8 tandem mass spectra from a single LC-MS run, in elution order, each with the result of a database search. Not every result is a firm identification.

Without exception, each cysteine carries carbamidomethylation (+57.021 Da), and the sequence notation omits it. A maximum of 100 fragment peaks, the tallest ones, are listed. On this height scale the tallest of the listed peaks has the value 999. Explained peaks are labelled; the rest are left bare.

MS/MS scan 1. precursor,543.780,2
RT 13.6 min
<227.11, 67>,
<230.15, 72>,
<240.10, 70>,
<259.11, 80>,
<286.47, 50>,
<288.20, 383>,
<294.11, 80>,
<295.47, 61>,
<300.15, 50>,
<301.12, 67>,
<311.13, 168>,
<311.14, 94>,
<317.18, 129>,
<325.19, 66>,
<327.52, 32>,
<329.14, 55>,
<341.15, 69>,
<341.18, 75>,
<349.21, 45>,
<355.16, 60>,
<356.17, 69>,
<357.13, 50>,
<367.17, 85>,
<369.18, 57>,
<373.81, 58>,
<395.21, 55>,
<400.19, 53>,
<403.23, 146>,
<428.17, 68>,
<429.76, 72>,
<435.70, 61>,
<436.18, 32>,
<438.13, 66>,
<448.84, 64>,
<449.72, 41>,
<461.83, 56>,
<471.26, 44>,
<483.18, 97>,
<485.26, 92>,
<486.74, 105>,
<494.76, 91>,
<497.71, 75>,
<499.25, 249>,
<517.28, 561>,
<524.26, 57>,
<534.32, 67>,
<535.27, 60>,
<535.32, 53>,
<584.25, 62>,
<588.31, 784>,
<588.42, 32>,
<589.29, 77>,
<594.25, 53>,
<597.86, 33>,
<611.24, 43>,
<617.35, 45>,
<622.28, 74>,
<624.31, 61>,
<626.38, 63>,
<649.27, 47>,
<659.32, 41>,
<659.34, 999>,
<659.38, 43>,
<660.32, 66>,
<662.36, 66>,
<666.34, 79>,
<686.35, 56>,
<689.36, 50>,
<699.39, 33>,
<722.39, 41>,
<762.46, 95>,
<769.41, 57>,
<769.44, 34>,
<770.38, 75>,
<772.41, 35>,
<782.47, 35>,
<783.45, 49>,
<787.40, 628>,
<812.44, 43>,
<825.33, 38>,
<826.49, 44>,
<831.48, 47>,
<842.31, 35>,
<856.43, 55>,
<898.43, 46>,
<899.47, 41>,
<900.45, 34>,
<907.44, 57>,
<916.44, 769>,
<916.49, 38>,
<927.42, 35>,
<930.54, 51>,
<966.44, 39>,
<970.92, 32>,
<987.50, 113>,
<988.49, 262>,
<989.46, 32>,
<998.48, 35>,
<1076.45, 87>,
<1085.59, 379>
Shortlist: no peptide assigned

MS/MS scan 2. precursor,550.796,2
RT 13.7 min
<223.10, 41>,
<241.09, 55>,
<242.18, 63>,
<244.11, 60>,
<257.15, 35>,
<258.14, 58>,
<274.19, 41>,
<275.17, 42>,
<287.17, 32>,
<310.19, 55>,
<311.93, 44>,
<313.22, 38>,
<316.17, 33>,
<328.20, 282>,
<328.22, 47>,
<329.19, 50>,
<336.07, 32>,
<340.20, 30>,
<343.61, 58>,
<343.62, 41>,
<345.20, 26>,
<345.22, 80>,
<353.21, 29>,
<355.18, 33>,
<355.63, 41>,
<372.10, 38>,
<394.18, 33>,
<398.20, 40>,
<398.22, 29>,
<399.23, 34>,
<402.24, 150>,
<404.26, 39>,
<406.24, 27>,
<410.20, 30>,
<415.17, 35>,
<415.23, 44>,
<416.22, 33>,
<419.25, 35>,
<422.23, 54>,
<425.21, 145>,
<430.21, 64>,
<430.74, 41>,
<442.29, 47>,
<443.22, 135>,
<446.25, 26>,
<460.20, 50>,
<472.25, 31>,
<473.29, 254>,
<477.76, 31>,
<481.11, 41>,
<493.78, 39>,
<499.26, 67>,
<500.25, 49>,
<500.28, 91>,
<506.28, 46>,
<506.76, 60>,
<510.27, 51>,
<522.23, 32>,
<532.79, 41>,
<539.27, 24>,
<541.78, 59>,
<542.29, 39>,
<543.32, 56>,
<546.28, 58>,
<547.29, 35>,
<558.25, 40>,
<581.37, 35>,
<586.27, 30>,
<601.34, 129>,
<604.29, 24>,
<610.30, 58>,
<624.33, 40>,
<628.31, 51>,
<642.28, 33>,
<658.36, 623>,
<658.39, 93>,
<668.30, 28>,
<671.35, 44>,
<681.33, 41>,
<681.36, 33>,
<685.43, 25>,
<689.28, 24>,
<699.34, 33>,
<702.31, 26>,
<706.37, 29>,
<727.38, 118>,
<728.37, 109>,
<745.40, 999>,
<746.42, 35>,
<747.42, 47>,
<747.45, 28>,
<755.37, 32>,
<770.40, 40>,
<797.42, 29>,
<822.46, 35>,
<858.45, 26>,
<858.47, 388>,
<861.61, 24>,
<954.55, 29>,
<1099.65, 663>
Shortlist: no confident match

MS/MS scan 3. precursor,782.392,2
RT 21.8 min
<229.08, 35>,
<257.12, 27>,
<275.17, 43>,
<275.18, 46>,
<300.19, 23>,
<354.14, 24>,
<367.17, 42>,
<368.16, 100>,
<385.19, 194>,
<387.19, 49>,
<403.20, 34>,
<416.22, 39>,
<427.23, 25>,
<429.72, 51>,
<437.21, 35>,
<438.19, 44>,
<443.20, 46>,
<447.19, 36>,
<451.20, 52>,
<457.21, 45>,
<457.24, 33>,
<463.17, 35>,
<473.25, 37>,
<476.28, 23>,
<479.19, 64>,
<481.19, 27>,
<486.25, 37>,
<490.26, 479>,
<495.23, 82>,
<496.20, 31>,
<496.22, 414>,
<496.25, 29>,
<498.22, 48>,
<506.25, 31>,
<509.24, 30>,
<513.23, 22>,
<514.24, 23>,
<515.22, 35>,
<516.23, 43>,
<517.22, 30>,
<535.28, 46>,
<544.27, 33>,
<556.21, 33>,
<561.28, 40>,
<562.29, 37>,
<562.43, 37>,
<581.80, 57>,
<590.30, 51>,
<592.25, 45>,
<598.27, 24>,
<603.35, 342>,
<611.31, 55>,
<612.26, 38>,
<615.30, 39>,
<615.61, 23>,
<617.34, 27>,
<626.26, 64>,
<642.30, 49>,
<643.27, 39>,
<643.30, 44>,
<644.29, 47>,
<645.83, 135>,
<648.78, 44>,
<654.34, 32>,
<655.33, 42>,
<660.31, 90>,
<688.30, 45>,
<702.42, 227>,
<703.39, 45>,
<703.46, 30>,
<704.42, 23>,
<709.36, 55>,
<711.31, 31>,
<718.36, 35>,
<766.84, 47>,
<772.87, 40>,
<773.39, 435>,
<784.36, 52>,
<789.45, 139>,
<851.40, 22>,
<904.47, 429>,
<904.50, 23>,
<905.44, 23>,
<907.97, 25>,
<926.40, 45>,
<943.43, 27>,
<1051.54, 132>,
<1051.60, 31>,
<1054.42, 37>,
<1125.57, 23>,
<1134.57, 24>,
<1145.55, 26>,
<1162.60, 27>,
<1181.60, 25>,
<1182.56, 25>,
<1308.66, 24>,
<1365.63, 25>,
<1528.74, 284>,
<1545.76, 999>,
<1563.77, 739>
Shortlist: none found

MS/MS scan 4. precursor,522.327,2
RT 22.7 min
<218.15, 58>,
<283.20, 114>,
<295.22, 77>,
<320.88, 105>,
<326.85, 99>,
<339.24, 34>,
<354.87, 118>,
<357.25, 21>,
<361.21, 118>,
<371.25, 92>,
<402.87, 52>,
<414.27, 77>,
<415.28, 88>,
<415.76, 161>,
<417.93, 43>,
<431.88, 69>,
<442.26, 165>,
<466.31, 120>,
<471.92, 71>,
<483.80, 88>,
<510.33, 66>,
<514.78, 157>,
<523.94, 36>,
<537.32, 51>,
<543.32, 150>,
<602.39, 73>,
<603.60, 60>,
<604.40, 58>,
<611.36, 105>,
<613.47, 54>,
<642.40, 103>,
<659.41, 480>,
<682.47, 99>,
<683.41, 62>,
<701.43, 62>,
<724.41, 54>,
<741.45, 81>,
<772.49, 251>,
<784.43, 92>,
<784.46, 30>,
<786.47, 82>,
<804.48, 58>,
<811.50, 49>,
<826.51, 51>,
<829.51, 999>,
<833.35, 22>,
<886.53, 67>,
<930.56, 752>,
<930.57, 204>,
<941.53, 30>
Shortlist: unknown

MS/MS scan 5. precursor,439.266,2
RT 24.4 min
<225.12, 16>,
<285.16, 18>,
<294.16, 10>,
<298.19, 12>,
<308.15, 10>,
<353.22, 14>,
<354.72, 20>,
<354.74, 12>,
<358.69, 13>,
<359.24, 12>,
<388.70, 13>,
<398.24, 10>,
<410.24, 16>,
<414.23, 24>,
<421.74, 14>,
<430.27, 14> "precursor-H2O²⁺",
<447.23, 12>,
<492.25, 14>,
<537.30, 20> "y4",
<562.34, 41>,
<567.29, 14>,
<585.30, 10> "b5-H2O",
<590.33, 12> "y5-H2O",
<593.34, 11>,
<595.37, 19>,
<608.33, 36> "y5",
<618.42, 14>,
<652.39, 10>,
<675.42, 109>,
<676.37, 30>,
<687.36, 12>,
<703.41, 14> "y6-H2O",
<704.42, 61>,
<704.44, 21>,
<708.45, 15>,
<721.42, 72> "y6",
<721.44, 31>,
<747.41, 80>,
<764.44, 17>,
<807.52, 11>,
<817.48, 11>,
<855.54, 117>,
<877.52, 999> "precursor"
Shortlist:
1. RLADFKK - 65%

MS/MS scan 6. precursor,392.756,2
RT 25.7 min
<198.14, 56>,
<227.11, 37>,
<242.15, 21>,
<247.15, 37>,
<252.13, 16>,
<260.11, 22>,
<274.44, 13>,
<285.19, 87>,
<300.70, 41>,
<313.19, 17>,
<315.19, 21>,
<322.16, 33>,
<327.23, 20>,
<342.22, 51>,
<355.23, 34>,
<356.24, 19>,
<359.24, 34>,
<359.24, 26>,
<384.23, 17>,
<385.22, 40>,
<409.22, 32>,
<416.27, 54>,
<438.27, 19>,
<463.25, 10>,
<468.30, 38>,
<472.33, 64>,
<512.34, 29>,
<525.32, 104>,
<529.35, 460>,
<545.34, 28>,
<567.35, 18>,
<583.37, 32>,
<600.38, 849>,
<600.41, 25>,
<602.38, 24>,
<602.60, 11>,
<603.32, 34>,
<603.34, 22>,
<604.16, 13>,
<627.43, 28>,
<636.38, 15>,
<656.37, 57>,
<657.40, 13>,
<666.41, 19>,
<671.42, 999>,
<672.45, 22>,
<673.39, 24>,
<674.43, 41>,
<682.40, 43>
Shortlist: no peptide assigned

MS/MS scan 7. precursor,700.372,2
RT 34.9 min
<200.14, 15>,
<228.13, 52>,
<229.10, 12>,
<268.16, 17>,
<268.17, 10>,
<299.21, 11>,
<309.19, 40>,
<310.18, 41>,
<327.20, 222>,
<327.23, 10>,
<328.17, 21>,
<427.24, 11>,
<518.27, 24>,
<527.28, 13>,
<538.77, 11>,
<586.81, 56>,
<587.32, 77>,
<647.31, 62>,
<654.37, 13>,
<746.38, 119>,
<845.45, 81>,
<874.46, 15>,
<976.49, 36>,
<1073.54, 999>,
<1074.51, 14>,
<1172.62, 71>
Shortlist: no peptide assigned

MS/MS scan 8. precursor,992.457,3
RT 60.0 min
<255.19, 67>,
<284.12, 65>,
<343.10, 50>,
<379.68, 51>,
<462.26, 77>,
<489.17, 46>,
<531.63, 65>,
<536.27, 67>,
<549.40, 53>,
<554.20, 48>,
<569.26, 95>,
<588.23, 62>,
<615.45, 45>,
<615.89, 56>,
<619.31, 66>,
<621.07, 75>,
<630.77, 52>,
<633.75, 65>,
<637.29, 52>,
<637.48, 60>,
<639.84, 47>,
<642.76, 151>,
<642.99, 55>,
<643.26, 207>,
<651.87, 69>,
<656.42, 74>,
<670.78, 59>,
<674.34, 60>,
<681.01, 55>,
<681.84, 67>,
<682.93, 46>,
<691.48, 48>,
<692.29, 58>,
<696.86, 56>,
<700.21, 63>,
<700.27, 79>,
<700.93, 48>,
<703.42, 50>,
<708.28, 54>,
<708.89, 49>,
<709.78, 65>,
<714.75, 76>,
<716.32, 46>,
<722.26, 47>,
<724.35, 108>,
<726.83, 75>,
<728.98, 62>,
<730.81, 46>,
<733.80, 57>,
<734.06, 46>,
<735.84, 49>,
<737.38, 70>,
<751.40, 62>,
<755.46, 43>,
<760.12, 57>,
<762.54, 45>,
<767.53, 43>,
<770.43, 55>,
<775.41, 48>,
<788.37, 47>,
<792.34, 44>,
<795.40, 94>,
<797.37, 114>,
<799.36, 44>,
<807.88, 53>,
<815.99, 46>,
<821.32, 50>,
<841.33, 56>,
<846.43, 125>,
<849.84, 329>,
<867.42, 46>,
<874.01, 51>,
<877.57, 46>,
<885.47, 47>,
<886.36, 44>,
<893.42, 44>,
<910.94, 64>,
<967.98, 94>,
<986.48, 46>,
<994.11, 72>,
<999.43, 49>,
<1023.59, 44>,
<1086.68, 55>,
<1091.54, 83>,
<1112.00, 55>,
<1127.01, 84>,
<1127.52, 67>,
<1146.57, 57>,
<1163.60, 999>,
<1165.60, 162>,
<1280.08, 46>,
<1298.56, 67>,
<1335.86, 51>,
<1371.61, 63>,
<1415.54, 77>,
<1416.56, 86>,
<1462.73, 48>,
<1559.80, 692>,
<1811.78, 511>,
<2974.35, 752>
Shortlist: not identified
Some peaks fit a peptide that may have been co-isolated: SHCIAEVENDEMPADLPSLAADFVESK (3+), giving y4 462.26, y6 724.35, b7 797.37, y11 1163.60, y15 1559.80

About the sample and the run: Species sampled: Brucella abortus. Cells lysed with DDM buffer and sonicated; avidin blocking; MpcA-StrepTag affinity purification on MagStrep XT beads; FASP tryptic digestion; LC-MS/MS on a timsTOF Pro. Digestion enzyme: trypsin. Instrument | timsTOF Pro.